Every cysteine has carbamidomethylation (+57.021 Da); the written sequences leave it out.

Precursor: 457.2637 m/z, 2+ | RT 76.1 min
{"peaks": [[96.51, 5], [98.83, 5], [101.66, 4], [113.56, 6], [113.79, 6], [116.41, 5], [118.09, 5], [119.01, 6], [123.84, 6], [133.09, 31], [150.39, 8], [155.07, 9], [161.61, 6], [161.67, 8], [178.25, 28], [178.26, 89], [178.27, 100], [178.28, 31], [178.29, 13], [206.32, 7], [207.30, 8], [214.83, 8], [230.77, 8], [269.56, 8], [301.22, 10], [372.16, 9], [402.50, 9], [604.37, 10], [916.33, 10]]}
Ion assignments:
604.37 → y5
Leading candidate: HTAVRTTK
ID confidence: about even
Measured neutral mass: 912.513 Da

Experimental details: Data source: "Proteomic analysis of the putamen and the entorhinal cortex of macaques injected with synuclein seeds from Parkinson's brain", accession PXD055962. Sample conditions: organism: Papio (baboon). Protease: trypsin. Spectra were recorded on Orbitrap Fusion Lumos using HCD fragmentation.